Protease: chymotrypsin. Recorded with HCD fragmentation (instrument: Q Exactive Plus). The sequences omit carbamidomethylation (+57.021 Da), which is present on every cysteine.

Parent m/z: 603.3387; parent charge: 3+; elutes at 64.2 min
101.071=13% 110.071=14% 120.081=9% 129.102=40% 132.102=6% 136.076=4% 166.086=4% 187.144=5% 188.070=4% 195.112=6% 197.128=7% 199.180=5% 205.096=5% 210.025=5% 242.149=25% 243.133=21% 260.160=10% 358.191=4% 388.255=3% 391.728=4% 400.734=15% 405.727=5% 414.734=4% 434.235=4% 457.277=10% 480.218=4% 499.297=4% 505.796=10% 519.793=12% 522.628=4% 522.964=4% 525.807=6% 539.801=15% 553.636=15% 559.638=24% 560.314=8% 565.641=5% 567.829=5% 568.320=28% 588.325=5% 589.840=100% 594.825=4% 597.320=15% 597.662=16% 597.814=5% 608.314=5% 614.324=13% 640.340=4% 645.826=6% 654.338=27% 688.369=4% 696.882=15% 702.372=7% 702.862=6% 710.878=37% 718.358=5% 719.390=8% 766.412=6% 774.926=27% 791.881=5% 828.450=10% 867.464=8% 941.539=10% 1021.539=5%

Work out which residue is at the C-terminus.
Leucine or isoleucine (L/I).

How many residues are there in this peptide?
Number of residues: 15.

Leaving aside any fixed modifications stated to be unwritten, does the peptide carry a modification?
Nope.

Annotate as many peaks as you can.
132.102 → y1
260.160 → y2
388.255 → y3
867.464 → y7
434.235 → y7^2
499.297 → b4
614.324 → b5
358.191 → b6^2
828.450 → b7
414.734 → b7^2
941.539 → b8
539.801 → b9^2
597.320 → b10^2
654.338 → b11^2
710.878 → b12^2
774.926 → b13^2
242.149 → y2-18
243.133 → y2-17
405.727 → b7-18^2
645.826 → b11-17^2
702.372 → b12-17^2
766.412 → b13-17^2
597.662 → precursor-17^3
480.218 → LHDN internal
101.071 → imm Q
110.071 → imm H

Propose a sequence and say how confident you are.
1. RDVKDTILHDNLKQL [near certain]

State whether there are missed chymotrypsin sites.
2, C-terminal to L8 and L12.

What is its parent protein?
Guanine nucleotide-binding protein subunit alpha-13 (GNA13, Q14344), residues 360 to 374.